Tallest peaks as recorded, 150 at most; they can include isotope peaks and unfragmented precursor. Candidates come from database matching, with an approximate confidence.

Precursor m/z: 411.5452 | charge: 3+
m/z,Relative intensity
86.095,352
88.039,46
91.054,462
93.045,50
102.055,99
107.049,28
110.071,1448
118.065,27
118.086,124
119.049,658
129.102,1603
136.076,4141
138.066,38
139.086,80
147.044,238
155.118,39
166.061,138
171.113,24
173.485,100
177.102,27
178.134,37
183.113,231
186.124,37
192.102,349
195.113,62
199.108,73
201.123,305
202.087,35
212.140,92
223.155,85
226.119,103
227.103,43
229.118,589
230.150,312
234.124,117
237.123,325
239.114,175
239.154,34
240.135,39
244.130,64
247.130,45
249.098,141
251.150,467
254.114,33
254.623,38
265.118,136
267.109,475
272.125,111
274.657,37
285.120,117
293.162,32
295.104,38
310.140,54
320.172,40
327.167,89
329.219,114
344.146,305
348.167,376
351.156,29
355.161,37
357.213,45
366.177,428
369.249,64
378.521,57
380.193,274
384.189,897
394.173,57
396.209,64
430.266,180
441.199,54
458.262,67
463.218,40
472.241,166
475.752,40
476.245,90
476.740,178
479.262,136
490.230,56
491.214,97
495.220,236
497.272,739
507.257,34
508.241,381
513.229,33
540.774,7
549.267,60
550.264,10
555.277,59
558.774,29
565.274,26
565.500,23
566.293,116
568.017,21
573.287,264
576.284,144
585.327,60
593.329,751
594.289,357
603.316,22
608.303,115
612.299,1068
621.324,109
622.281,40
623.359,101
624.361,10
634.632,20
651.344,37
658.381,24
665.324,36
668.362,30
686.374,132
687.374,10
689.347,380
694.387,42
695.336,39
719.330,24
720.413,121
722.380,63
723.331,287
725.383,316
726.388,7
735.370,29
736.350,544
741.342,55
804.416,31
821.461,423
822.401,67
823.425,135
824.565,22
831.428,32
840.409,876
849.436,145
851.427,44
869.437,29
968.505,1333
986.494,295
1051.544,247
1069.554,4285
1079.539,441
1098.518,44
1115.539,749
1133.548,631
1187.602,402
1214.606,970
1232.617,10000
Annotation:
y1+ +V 118.086
y2+ +E 247.130
y3+ +H 384.189
y4+ +I 497.272
y5+ +D 612.299
y6+ +I 725.383
y7+ +D 840.409
y8+ +K 968.505
y9+ +T 1069.554
b2+ +YT 265.118
b4+ +KD 508.241
b4++ 254.623
b5+ +I 621.324
b6+ +D 736.350
b7+ +I 849.436
b8+ +H 986.494
b9+ +E 1115.539
y2-H2O+ 229.118
y3-H2O+ 366.177
y4-H2O+ 479.262
y4-H2O++ 240.135
y5-H2O+ 594.289
y7-H2O+ 822.401
y8-H2O++ 475.752
y8-NH3++ 476.245
y9-H2O+ 1051.544
b4-H2O+ 490.230
b4-NH3+ 491.214
b5-H2O+ 603.316
b6-NH3+ 719.330
b7-H2O+ 831.428
b9-NH3+ 1098.518
b9-H2O++ 549.267
a2+ 237.123
a5+ 593.329
p+ 1232.617
internal TK-H2O 212.140
internal IH-CO 223.155
internal TK 230.150
internal HE-CO 239.114
internal KD 244.130
internal HE-H2O 249.098
internal IH 251.150
internal HE 267.109
internal DID 344.146
internal KDI 357.213
internal IHE 380.193
internal TKDI 458.262
internal KDID 472.241
internal DIHE 495.220
Imm-L/I 86.095
Imm-D 88.039
Imm-E 102.055
Imm-H 110.071
Imm-Y 136.076
y6+ isotope 726.388
Top candidate: YTKDIDIHEV
Estimated confidence: 0.99
Lower-ranked matches: nothing close
Calculated monoisotopic mass: 1231.6085 Da; Precursor mass error: +4.3 ppm; Share of listed intensity explained: 74%; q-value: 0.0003; Source protein: Heterogeneous nuclear ribonucleoprotein U (HNRNPU, Q00839); Protein positions: 350-359; Organism: Homo sapiens; Order not shown by the fragments: none

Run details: Taxonomy: Homo sapiens. The sample: run type: fraction series; strain: SK-N-MC expressing HLA-A*02:01; material: cells; health: Ewing sarcoma; treatment: untreated; extract: HLA class I peptides (bb7.2 immunoprecipitation); fraction: 6. Digestion: none; peptides measured without protease treatment. Instrument of acquisition: Orbitrap Fusion.